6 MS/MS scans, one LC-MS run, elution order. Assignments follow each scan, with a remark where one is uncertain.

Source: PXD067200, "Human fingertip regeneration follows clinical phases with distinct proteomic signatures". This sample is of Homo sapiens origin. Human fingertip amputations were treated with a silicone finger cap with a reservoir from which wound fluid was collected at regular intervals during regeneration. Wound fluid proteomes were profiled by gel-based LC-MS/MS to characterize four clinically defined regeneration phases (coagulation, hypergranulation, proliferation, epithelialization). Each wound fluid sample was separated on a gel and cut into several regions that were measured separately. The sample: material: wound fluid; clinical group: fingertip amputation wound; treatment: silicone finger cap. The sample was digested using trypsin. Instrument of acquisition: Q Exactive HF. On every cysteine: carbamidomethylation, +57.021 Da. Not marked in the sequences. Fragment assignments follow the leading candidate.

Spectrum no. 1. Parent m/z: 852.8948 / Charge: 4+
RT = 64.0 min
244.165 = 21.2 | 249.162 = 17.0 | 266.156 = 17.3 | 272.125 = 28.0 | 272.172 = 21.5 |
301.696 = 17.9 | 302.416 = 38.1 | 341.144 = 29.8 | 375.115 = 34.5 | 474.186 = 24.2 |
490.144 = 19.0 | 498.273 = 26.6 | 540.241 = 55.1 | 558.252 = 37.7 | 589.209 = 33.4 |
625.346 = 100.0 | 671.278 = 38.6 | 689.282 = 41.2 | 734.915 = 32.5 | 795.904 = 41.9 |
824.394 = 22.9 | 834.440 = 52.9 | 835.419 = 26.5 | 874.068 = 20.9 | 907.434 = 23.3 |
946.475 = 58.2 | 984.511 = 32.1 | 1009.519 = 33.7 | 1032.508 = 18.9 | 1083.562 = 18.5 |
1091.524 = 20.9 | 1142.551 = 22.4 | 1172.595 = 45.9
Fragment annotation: 244.165 is y2, 249.162 is y4^2, 984.511 is y18^2, 1172.595 is y21^2
Candidates:
1. GVEQEDAGDYTCDTGHTQSM[+15.9949]ASLSVRVPRPK with an M+1 precursor | toss-up

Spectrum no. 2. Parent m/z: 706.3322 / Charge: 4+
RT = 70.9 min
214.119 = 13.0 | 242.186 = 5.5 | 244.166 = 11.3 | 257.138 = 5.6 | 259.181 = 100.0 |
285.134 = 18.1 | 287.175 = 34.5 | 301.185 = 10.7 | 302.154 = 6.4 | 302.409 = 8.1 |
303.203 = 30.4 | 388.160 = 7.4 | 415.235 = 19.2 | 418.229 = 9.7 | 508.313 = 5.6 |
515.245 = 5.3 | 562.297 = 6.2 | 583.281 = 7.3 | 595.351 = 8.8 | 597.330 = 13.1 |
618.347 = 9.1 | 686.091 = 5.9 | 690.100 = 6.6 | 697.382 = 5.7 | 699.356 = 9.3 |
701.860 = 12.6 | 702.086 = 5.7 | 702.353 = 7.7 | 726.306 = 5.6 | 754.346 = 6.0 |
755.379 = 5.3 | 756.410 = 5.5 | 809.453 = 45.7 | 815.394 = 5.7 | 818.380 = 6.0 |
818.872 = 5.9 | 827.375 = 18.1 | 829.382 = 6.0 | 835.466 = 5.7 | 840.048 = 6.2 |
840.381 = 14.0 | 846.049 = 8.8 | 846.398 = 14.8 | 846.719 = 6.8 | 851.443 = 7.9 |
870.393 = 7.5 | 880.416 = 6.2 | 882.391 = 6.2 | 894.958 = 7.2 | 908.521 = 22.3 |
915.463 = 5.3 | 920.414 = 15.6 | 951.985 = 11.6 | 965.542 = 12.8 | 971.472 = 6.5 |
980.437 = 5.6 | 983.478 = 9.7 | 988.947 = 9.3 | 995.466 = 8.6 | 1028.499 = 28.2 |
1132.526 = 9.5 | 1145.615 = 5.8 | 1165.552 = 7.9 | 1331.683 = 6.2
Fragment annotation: 303.203 is y3, 418.229 is y4, 618.347 is y6, 971.472 is y9, 1028.499 is y10, 1165.552 is y11, 583.281 is y11^2, 827.375 is y16^2, 920.414 is y17^2, 988.947 is y18^2, 754.346 is y20^3, 846.049 is y22^3, 287.175 is b2, 415.235 is b3, 562.297 is b4, 699.356 is b5, 983.478 is b7, 829.382 is b13^2, 818.380 is y16-18^2, 818.872 is y16-17^2, 980.437 is y18-17^2, 259.181 is a2, 702.086 is p-17^4, 257.138 is int FH-28, 285.134 is int FH
Candidates:
1. [+26.0157]-LFQFHFHWGSTNEHGSEHTVDGVK | very likely
Theoretical neutral mass: 2821.2997 Da | Bonds covered: 13 of 23 | Residues the ladder does not order: L1-F2, G9-E13, S16-H18, T19-V20, G22-K24

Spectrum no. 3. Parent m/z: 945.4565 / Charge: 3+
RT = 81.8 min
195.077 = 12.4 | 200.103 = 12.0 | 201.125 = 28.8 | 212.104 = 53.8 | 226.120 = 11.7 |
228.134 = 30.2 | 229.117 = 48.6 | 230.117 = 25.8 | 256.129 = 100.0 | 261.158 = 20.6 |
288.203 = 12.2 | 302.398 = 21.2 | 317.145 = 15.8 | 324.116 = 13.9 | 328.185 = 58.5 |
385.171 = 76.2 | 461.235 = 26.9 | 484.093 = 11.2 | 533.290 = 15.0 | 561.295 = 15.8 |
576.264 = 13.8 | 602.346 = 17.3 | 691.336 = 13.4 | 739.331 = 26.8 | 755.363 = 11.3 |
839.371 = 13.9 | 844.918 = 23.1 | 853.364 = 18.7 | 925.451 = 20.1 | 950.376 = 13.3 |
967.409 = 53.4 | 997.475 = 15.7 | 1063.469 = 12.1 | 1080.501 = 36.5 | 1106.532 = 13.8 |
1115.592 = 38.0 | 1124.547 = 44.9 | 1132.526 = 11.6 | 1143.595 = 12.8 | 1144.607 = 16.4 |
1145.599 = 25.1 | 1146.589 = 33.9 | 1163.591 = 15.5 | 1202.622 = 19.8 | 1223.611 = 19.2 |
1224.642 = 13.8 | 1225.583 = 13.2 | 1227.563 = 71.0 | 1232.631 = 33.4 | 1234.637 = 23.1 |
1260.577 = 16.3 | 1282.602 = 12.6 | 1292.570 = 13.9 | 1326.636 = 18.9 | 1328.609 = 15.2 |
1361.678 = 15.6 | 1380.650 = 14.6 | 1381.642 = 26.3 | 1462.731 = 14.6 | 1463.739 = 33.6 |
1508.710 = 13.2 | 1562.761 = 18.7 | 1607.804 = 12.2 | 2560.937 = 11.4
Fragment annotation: 261.158 is y2, 461.235 is y4, 576.264 is y5, 739.331 is y6, 853.364 is y7, 967.409 is y8, 1080.501 is y9, 1227.563 is y10, 1326.636 is y11, 1225.583 is y21^2, 256.129 is b2, 385.171 is b3, 1380.650 is b12, 1508.710 is b13, 1607.804 is b14, 950.376 is y8-17, 1063.469 is y9-17, 1292.570 is b11-17, 925.451 is b16-18^2, 228.134 is a2
Candidates:
1. [+26.0157]-TQEPTQQHFSVAQVFLNNYDAENK | very likely
Theoretical neutral mass: 2833.3307 Da | Bonds covered: 12 of 23 | Residues the ladder does not order: T1-Q2, P4-A12, A21-E22, N23-K24

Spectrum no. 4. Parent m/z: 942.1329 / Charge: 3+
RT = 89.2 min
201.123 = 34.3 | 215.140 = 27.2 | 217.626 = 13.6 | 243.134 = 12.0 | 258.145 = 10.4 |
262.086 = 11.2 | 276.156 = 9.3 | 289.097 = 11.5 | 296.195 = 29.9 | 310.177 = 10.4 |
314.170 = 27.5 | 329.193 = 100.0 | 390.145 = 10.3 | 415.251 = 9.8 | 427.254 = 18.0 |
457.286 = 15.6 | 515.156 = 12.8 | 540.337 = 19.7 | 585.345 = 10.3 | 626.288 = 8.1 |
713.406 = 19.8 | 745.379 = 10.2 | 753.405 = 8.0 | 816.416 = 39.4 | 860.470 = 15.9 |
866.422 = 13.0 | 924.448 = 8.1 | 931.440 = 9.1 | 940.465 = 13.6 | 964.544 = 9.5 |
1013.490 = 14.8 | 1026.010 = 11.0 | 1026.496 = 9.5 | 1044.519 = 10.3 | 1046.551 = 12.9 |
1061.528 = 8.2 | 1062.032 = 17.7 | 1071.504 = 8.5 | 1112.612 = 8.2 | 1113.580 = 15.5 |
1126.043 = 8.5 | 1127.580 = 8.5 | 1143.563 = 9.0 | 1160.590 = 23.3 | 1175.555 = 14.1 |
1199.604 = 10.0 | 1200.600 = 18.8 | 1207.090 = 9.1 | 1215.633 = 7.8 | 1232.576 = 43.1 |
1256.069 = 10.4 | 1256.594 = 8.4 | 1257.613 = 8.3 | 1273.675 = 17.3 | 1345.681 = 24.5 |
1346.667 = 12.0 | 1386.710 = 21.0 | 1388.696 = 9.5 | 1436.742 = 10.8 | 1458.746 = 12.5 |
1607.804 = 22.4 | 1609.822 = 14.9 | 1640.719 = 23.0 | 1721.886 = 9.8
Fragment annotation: 1607.804 is y13, 1026.010 is y17^2, 1061.528 is y18^2, 1256.069 is y21^2, 201.123 is b2, 415.251 is b4, 296.195 is b3-18, 1062.032 is y18^2 M+1
Candidates:
1. VTITCQASQDIS[-18.0106]NYLNWYQQKPGK | long shot
2. VTITCQASQD[-18.0106]ISNYLNWYQQKPGK | long shot

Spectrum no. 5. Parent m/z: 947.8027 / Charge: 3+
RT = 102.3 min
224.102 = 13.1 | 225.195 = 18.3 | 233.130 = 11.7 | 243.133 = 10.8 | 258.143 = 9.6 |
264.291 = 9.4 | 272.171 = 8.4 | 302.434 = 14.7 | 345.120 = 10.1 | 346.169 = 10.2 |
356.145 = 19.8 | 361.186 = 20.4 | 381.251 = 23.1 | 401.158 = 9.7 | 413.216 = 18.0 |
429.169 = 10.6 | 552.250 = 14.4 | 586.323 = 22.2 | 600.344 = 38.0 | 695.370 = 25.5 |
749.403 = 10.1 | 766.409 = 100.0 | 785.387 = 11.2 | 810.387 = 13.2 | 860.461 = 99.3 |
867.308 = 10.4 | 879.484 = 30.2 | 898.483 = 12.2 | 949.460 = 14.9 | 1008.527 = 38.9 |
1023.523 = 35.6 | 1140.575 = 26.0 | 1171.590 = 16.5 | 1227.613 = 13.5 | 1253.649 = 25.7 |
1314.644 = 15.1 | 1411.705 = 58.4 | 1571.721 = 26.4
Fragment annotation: 600.344 is y5, 860.461 is y7, 1023.523 is y8, 1227.613 is y10, 1314.644 is y11, 1411.705 is y12, 1571.721 is y13, 381.251 is b3, 695.370 is b6, 766.409 is b7, 879.484 is b8, 1008.527 is b9, 1171.590 is b10, 1253.649 is b11-17, 225.195 is a2, 243.133 is int LE, 345.120 is int CPS
Candidates:
1. [+26.0157]-LLQEGQALEYVCPSGFYPYPVQTR | very likely
Theoretical neutral mass: 2840.3844 Da | Bonds covered: 13 of 23 | Residues the ladder does not order: L1-Q3, E4-Q6, G15-F16, P18-Y19, P20-R24

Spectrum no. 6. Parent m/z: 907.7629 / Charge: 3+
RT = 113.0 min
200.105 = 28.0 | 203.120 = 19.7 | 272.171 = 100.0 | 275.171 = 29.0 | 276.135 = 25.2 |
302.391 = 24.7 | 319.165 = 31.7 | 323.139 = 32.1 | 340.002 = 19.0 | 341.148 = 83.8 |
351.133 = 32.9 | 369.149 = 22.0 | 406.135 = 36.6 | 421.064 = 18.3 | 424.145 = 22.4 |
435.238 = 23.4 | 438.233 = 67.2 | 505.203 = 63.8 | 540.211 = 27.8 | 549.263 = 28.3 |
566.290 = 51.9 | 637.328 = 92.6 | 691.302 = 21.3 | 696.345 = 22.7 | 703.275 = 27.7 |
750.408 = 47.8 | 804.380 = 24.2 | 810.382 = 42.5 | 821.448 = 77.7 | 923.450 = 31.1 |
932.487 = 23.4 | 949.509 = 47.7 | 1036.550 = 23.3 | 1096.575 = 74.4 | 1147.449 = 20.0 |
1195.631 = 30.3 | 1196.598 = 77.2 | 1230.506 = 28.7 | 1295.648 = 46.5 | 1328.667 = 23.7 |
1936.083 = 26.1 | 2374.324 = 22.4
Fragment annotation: 275.171 is y2, 438.233 is y3, 566.290 is y4, 637.328 is y5, 319.165 is y5^2, 750.408 is y6, 821.448 is y7, 949.509 is y8, 1096.575 is y9, 1195.631 is y10, 369.149 is b2, 540.211 is b5, 703.275 is b6, 1147.449 is b11, 549.263 is y4-17, 932.487 is y8-17, 351.133 is b2-18, 1230.506 is b12-18, 341.148 is a2, 276.135 is int FQ
Candidates:
1. [+42.0106]-YYGGGYGSTQATFMVFQALAQYQK | likely